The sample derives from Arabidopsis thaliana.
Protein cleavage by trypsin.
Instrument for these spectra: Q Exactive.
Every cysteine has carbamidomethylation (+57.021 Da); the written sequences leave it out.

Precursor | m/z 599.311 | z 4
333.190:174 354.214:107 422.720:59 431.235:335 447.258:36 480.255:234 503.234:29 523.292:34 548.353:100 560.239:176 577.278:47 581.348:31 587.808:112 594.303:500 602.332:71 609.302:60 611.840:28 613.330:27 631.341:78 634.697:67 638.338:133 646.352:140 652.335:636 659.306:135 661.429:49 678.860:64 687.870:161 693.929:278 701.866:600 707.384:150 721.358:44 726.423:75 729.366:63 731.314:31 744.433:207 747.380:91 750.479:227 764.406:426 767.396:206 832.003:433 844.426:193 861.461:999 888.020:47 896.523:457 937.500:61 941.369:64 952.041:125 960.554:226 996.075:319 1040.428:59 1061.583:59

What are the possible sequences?
TGDKTKIPGFEEVMPGLNFGTR
P(correct): 0.99

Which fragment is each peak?
y3 333.190, y8-NH3^2 422.720, y8^2 431.235, y4 480.255, b10^2 523.292, internal PGFEE 560.239, y5-NH3 577.278, b11^2 587.808, y5 594.303, b6-H2O 613.330, b6 631.341, b12^2 652.335, internal PGFEEV 659.306, b13^2 701.866, y6 707.384, b7-H2O 726.423, b7 744.433, y7-NH3 747.380, y7 764.406, b14^2 767.396, b16^2 844.426, y8 861.461, y17-H2O^2 937.500

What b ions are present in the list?
b6, b7, b10, b11, b12, b13, b14 and b16.

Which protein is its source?
F14M2.10 protein (F14M2.10, Q9LQ30), residues 236 to 257 (other genes whose proteins hold it: 5).

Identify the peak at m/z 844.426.
mz=844.426; ion=b16^2; description=the first 16 residues (TGDKTKIPGFEEVMPG), charge 2+

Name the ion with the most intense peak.
At m/z 861.461 the ion is y8, which denotes the last 8 residues (PGLNFGTR), charge 1+.